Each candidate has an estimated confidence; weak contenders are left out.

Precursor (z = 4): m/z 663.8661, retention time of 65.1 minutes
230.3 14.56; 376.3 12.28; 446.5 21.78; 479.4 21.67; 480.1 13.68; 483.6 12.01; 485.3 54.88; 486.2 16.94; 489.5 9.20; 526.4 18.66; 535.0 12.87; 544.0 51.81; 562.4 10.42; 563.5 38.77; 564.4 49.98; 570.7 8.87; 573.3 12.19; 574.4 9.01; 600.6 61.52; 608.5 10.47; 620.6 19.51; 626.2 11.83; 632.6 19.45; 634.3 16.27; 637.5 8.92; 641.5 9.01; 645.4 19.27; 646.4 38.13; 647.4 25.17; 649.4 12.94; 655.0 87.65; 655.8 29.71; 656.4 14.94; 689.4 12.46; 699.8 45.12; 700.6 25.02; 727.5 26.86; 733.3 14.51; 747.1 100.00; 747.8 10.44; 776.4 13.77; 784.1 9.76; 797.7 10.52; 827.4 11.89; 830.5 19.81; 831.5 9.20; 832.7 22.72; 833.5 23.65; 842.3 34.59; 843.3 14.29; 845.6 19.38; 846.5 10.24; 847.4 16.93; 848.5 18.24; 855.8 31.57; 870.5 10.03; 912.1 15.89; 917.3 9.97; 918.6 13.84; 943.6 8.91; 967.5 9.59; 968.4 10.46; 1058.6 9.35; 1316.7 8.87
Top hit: (+229.16)-TIEEQLDEEHLESHK(+229.16)K(+229.16)
ID confidence: confident
Modified residues: a TMT 6/10/11-plex tag on the N-terminus, a TMT 6/10/11-plex tag on K15 and a TMT 6/10/11-plex tag on K16
Elemental formula: C107[13C]12H193N26[15N]3O38
Explained intensity: 26%
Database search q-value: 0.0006
Protein match: PALM2-AKAP2 fusion protein (PALM2AKAP2, Q9Y2D5)
Organism: Homo sapiens
Observed mass: 2651.435 Da
Fragment assignments: {"y6²⁺": 600.6, "y5²⁺": 544.0, "y10²⁺": 855.8, "b10²⁺": 727.5, "y4²⁺": 479.4, "b5": 830.5, "b12²⁺": 848.5, "y11²⁺": 912.1, "y8²⁺ or y2": 733.3, "y1": 376.3, "b3": 573.3, "y11³⁺": 608.5, "y3": 870.5, "b11²⁺": 784.1, "b7": 1058.6, "b5+i": 831.5, "y8³⁺": 489.5, "b6": 943.6, "b9": 1316.7}

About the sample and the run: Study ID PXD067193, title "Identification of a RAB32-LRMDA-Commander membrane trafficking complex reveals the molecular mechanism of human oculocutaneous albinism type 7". The sample was obtained from Homo sapiens. Sample conditions: material: GFP-trap pulldown from cultured cells; treatment: GFP-trap pull-down; method: TMT 10plex, high-pH fractionated, SPS-MS3, Proteome Discoverer result file. Proteolytic enzyme: trypsin. Precursors were fragmented using CID. Expect fragment mass errors of up to 0.5 m/z.